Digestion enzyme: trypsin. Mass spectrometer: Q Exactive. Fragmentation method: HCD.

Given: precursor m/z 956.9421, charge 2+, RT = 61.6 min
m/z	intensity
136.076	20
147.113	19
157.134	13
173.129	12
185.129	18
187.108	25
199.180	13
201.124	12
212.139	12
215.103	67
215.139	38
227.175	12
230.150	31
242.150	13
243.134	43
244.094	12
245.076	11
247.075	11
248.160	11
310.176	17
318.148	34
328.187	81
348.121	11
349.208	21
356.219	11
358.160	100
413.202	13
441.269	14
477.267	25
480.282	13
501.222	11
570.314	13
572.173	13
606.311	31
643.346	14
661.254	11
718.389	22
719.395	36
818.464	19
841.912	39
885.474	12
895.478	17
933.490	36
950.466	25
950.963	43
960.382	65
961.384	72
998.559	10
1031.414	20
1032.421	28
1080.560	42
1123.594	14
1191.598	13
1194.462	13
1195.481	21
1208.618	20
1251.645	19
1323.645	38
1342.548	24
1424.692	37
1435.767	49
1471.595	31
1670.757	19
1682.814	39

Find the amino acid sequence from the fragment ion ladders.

Neutral precursor mass: 1911.870 Da, from m/z 956.9421 at charge 2+.

y fragments, read from the C-terminus, starting with one water and one proton (19.018):
y1 147.113: +128.095 = K
y2 248.160: +101.047 = T
y3 349.208: +101.048 = T
y4 477.267: +128.059 = Q
y5 606.311: +129.044 = E
y6 719.395: +113.084 = L/I
y7 818.464: +99.069 = V
y8 933.490: +115.026 = D
y9 1080.560: +147.070 = F
y10 1208.618: +128.058 = Q
y11 1323.645: +115.027 = D
y12 1424.692: +101.047 = T
y14 1670.757: +246.065 = a gap consistent with D + M
Step from the final y ion to the whole peptide (MH+): 242.12 = a gap consistent with E + L/I, or K + N, or N + Q

b ladder (N-terminus first), start = proton (1.007):
b2 243.134: +242.127 = a gap consistent with E + L/I, or K + N
b3 358.160: +115.026 = D

b 358.160 plus y 1424.692 differs from the neutral mass plus two protons by 131.03 = M

Result: [242.127]DMTDQFDVLEQTTK, incomplete where a mass is shown. I and L are not distinguished.

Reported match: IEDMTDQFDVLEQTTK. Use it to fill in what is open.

The gap of 242.127 is IE, calculated 242.127.
Its calculated mass is 1911.877 Da, and the precursor gives 1911.870.

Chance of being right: 0.99
Peak labels:
mz,ion
147.113,y1
248.160,y2
349.208,y3
477.267,y4
606.311,y5
719.395,y6
818.464,y7
933.490,y8
1080.560,y9
1208.618,y10
1323.645,y11
1424.692,y12
1670.757,y14
243.134,b2
358.160,b3
230.150,y2-H2O
1191.598,y10-NH3
215.139,a2
328.187,int DVL
348.121,int DMT
Looks chimeric with: TKPDDEDLLEIYGLYK, 2+, precursor 956.48. Ions: y2 310.176, y4 480.282, y5 643.346, y7 885.474, y8 998.559, y14 1682.814